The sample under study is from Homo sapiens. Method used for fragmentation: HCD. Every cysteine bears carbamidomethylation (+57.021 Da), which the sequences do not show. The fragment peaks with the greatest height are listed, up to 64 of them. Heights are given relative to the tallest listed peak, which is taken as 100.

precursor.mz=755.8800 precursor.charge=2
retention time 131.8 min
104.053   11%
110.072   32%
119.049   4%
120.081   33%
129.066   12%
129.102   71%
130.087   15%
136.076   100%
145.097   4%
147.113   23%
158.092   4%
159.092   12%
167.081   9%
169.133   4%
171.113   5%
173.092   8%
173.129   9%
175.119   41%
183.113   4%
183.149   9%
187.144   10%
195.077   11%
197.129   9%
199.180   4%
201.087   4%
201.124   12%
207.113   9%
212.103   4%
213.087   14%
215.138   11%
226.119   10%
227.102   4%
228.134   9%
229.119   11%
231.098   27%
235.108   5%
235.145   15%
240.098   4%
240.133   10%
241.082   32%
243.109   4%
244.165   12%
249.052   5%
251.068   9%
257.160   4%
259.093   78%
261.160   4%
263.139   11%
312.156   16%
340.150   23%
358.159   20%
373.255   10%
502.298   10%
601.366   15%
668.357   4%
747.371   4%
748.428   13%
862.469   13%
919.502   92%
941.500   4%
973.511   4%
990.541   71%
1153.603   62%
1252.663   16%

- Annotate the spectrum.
  175.119 → y1
373.255 → y3
502.298 → y4
601.366 → y5
748.428 → y6
862.469 → y7
919.502 → y8
990.541 → y9
1153.603 → y10
1252.663 → y11
259.093 → b2
358.159 → b3
158.092 → y1-NH3
257.160 → y2-NH3
973.511 → y9-NH3
241.082 → b2-H2O
340.150 → b3-H2O
231.098 → a2
747.371 → parent-NH3^2
129.066 → internal-AG
201.124 → internal-EV-CO
207.113 → internal-YA-CO
229.119 → internal-EV
235.108 → internal-YA
235.145 → internal-VY-CO
243.109 → internal-AGN
263.139 → internal-VY
120.081 → immonium F
136.076 → immonium Y

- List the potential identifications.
  EEVYAGNFVEVVR
Reliability: high

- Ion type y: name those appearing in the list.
  y1, y3, y4, y5, y6, y7, y8, y9, y10 and y11.

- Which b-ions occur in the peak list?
  b2 and b3.